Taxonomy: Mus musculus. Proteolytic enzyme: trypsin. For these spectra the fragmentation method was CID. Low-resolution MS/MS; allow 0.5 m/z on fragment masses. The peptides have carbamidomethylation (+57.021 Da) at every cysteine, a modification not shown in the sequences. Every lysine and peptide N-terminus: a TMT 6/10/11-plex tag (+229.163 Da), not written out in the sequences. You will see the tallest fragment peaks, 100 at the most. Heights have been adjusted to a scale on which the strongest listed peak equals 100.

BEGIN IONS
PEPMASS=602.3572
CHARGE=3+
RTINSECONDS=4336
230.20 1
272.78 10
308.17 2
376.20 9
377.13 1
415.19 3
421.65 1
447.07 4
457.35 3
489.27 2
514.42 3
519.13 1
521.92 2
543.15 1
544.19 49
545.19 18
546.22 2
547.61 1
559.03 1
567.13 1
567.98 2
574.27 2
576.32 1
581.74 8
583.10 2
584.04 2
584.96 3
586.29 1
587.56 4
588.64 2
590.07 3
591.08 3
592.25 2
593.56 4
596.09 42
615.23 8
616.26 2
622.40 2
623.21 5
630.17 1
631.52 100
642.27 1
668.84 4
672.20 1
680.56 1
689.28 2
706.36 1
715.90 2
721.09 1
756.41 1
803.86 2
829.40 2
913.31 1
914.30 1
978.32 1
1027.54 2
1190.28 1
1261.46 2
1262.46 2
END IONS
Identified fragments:
y1 +K 376.20
y2 +A 447.07
y3 +P 544.19
y3^2+ 272.78
y4 +A 615.23
b7^2+ 457.35
b8^2+ +N 514.42
b10 +YA 1261.46
b10^2+ 631.52
y9^2+ or b9^2+ 596.09
y1 13C 377.13
y3 13C 545.19
y4 13C 616.26
Likeliest peptide: VIATDLANYAPAK
Conf.: almost certain, 99%
Other possibilities: none in contention
Chemical formula: C77[13C]8H139N17[15N]2O23
Monoisotopic mass: 1804.0500 Da
Precursor mass error: -0.1 ppm
Backbone bonds with an ion: 6 of 12
Organism: Mus musculus